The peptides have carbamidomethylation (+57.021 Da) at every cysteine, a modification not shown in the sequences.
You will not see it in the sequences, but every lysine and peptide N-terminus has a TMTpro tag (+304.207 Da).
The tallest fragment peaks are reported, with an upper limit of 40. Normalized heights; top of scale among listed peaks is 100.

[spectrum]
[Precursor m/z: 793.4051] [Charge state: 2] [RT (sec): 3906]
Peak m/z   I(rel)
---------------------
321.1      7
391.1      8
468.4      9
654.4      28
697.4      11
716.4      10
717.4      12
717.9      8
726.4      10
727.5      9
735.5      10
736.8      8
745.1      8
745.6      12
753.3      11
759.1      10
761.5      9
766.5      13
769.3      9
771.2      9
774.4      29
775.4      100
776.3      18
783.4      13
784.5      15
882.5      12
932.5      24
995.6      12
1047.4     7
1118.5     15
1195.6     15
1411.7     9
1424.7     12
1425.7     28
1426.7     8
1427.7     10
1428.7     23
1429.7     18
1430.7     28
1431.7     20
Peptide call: YADEVIAESER (confidence 99%)
Calculated monoisotopic mass: 1584.7956 Da | Share of listed intensity explained: 27% | Bond coverage: 8 of 10 | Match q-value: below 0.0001 | From protein: Lysine--tRNA ligase (lysS, A0A291QD73) | Stretches of unproven order: A7-E8, S9-E10
Annotated peaks:
* 391.1 = y3
* 932.5 = y8
* 1047.4 = y9
* 1118.5 = y10
* 468.4 = b1
* 654.4 = b3
* 783.4 = b4
* 882.5 = b5
* 995.6 = b6
* 1195.6 = b8
* 1411.7 = b10
* 784.5 = prec-18^2

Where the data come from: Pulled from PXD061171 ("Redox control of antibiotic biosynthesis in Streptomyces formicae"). Sample origin: Streptomyces formicae. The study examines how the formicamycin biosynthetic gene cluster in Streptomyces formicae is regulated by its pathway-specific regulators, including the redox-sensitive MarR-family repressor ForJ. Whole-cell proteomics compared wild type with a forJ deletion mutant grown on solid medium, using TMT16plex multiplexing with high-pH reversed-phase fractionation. Sample conditions: material: whole-cell biomass; medium: SFM agar; time: 5 days growth. The peptides come from proteins digested with trypsin. Instrument: Orbitrap Eclipse, CID. Fragments were measured at unit resolution, so match them within 0.5 m/z.